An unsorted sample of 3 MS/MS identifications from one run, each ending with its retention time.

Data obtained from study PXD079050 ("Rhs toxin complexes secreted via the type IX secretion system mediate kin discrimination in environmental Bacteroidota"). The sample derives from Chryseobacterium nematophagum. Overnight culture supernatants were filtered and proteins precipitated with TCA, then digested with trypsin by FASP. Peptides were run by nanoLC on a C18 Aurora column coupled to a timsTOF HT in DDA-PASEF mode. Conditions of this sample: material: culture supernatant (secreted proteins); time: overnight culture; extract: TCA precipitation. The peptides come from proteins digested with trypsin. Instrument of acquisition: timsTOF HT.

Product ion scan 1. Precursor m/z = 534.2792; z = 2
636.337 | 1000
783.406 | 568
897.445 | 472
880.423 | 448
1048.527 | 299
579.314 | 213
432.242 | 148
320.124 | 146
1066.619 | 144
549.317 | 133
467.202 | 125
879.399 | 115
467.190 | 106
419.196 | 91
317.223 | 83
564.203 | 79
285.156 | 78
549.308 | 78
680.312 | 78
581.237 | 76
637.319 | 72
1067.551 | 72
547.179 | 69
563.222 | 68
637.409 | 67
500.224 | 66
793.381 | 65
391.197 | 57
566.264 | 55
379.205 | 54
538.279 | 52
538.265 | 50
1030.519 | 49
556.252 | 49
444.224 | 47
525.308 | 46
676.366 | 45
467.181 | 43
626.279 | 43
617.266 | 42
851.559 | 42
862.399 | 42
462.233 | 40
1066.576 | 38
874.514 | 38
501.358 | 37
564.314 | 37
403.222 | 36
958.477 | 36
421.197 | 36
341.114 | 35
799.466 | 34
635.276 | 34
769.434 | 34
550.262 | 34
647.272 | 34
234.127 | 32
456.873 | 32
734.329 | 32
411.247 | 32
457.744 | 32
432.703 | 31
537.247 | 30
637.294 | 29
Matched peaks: y3 +VAK (317.223), y4 +D (432.242), y5 +F (579.314), y6 +G (636.337), y7 +F (783.406), y8 +N (897.445), b3 +GLN (285.156), y8-17 (880.423), parent (1067.551), internal GFD (320.124), internal GFDV (419.196), internal FGFD (467.190)
Match: GLNFGFDVAK
Certainty: 99%
Alternatives: nothing close
Retention time: 43.9 min

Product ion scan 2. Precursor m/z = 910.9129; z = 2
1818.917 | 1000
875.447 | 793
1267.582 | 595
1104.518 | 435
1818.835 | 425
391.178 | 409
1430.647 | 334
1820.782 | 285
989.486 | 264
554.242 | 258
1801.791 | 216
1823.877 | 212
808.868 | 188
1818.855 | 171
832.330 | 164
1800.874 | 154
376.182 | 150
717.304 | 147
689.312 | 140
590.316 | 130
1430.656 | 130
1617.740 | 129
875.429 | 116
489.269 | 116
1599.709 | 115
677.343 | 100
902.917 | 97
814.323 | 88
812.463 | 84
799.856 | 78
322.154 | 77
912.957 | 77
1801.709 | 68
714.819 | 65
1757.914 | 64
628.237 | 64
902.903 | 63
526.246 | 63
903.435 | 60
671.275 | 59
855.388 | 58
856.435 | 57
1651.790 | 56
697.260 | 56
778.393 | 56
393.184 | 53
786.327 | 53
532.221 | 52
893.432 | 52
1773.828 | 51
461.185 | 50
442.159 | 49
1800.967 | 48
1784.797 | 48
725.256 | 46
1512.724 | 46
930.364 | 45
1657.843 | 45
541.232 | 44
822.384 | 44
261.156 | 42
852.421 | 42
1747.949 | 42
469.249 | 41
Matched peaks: y3 +GGK (261.156), y4 +D (376.182), y5 +I (489.269), y6 +T (590.316), y7 +S (677.343), y8 +T (778.393), y9 +P (875.447), y10 +N (989.486), y11 +D (1104.518), y12 +Y (1267.582), y13 +Y (1430.647), y14^2+ +W (808.868), b3 +GFW (391.178), b4 +Y (554.242), b5 +Y (717.304), b6 +D (832.330), y14-17 (1599.709), y14-18^2+ (799.856), b6-18 (814.323), a4 (526.246), a5 (689.312), internal YYD (442.159), internal WYYD (628.237)
Match: GFWYYDNPTSTIDGGK
Certainty: 99%
Alternatives: nothing close
Retention time: 44.8 min

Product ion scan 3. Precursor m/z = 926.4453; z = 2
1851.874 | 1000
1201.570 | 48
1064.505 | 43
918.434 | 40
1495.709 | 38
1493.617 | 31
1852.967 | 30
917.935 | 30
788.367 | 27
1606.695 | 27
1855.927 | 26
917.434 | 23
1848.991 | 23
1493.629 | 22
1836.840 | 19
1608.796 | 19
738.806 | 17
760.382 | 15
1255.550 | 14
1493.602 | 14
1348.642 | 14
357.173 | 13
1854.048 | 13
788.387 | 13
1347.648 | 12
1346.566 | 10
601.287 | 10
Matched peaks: y9 (1064.505), y10 +H (1201.570), y10^2+ (601.287), y11 +F (1348.642), y12 +F (1495.709), y13 +I (1608.796), b3 +ENI (357.173), b6 +FFH (788.367), b12 (1493.617), b13 +I (1606.695), b11-18 (1346.566), b12-17^2+ (738.806), a6 (760.382), parent-18^2+ (917.434), parent-17^2+ (917.935), parent (1851.874), parent-17^2+ M+1 (918.434)
Match: ENIFFHSNNC(cam)TEIVK
Certainty: 99%
Alternatives: nothing close
Retention time: 35.8 min